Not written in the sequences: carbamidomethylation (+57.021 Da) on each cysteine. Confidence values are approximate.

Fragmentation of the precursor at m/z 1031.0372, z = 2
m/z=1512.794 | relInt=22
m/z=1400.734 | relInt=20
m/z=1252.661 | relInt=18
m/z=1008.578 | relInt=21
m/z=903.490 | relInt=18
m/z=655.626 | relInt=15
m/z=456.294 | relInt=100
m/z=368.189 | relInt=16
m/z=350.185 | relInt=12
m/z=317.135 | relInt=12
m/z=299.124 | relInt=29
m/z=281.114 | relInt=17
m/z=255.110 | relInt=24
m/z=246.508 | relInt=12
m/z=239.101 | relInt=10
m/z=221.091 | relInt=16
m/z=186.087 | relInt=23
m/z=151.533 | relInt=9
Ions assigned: {"y4": 456.294, "y10": 1008.578, "y12 +DE": 1252.661, "y14 +LF": 1512.794, "b2 +NA": 186.087, "b3-H2O": 255.110, "b4-H2O": 368.189}
Suggested sequence: NASLYLFDEPVAGIDPIAR
Probability: 90%
Other candidates: none found
Mods: none | Molecular formula: C94H145N23O29 | Monoisotopic mass: 2060.0579 Da | Precursor error: +1.0 ppm | Cleavages seen: 5 of 18 | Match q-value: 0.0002 | Precursor neutral mass: 2060.060 Da | Order not fixed by the main ion series: N1-A2, S3-Y5, L6-F7, D8-E9, P10-D15, P16-R19

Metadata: Sample conditions: organism: Helicobacter pylori. The digestion used trypsin.